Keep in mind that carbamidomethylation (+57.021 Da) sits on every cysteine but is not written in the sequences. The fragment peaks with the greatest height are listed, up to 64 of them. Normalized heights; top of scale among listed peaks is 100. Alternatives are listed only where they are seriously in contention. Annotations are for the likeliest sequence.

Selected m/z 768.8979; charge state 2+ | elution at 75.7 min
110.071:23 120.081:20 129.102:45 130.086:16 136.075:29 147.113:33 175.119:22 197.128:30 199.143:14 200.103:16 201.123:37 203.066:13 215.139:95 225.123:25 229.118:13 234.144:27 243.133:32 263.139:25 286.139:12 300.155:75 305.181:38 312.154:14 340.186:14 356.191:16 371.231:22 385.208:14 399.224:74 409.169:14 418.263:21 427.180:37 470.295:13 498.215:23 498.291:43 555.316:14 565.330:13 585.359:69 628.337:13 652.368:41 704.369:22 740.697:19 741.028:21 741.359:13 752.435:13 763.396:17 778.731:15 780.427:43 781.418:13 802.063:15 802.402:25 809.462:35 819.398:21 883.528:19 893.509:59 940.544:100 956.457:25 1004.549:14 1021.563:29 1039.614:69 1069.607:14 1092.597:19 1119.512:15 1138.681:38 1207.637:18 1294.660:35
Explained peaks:
* 215.14 = a2
* 893.51 = y8
* 129.10 = y1-H2O
* 780.43 = y7
* 652.37 = y6
* 305.18 = y3
* 427.18 = b4-H2O
* 1294.66 = y12
* 147.11 = y1
* 243.13 = b2
* 1021.56 = y9
* 234.14 = y2
* 225.12 = b2-H2O
* 498.22 = b5-H2O
* 704.37 = y13^2
* 418.26 = y4
* 120.08 = Imm-F
* 1092.60 = y10
* 1207.64 = y11
* 763.40 = y7-NH3
* 130.09 = y1-NH3
* 1119.51 = b10
* 1004.55 = y9-NH3
* 312.15 = b3-H2O
* 565.33 = y5
Ranking:
1. ELSDAQLQSFLASK (confidence 0.99)
Modifications: none
Calculated monoisotopic mass: 1535.7831 Da
Mass error: -1.2 ppm
Matched intensity: 41%
Bond coverage: 13 of 13
Protein match: Isoleucine--tRNA ligase, cytoplasmic (100119155, A0A7M7GD49)
Further peaks fit a co-eluting peptide: ADIVVVGIGQPELVK, 2+, precursor 768.95. Ions: b3 300.16, b4 399.22, b5 498.29, y5 585.36, y8 883.53, y9 940.54, y10 1039.61, y11 1138.68

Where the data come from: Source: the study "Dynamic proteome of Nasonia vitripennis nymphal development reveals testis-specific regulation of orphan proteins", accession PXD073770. The sample material stems from Nasonia vitripennis. Digestion enzyme: trypsin. Data were collected on Q Exactive HF.